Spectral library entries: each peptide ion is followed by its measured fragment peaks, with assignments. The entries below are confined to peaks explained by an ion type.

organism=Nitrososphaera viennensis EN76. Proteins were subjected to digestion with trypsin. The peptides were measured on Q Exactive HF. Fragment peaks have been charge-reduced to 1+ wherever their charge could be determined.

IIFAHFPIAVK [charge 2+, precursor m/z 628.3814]
110.072:19 <immonium H>
120.081:20 <immonium F>
129.102:26 <y1-18>
130.086:24 <y1-17>
147.113:48 <y1>
199.180:71 <a2>
227.175:47 <b2>
246.181:18 <y2>
282.181:10 <internal PIA>
285.134:6 <internal HF>
317.219:10 <y3>
356.171:10 <internal FAH>
374.245:17 <b3>
381.248:8 <internal PIAV>
429.249:5 <internal FPIA>
469.253:4 <internal IFAH>
503.240:12 <internal FAHF>
527.354:58 <y5>
554.345:9 <a5>
571.840:12 <y10^2>
582.339:13 <b5>
674.422:32 <y6>
701.413:5 <a6>
729.406:26 <b6>
811.483:53 <y7>
882.520:27 <y8>
939.547:6 <b8>
1010.579:20 <b9>
1029.588:100 <y9>
Conf.: near certain, 99%

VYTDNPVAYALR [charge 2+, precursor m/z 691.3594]
136.076:41 <immonium Y>
169.134:2 <internal PV-28>
175.119:10 <y1>
197.129:2 <internal PV>
217.082:5 <internal TD>
230.078:2 <internal DN>
235.144:51 <a2>
237.124:4 <internal YT-28>
263.139:22 <b2>
265.118:7 <internal YT>
288.203:2 <y2>
313.115:2 <internal TDN-18>
331.123:8 <internal TDN>
342.213:1 <y3-17>
359.240:8 <y3>
362.133:2 <internal YTD-18>
364.187:4 <b3>
380.145:3 <internal YTD>
479.214:2 <b4>
494.189:2 <internal YTDN>
502.265:1 <internal PVAYA>
522.303:15 <y4>
551.779:1 <y10-17^2>
565.265:2 <a5>
576.228:2 <b5-17>
593.256:3 <b5>
593.340:22 <y5>
772.437:2 <y7-17>
789.461:100 <y7>
903.503:31 <y8>
1018.531:28 <y9>
1119.578:59 <y10>
1264.626:5 <y11-18>
1282.640:5 <y11>
Conf.: near certain, 99%

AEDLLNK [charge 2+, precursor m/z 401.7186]
84.045:36 <immonium E-18>
84.081:22 <immonium K-17>
86.097:100 <immonium L/I>
87.056:15 <immonium N>
88.040:17 <immonium D>
102.055:44 <immonium E>
129.102:50 <y1-18>
130.086:7 <y1-17>
147.113:18 <y1>
173.092:95 <a2>
201.087:38 <b2>
244.130:12 <y2-17>
261.156:39 <y2>
316.115:11 <b3>
342.202:10 <internal DLL>
374.240:25 <y3>
487.324:15 <y4>
602.351:61 <y5>
713.382:7 <y6-18>
731.394:15 <y6>
Conf.: near certain, 99%

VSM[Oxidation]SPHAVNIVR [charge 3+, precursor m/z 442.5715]
110.072:12 <immonium H>
159.113:16 <a2>
175.119:20 <y1>
187.108:18 <b2>
274.188:10 <y2>
487.780:14 <y9-18^2>
488.275:5 <y9-17^2>
501.314:17 <y4>
600.381:20 <y5>
671.421:48 <y6>
808.479:81 <y7>
905.532:100 <y8>
992.560:35 <y9>
1139.598:21 <y10>
1162.632:69 <y11-64>
1226.632:88 <y11>
Conf.: near certain, 99%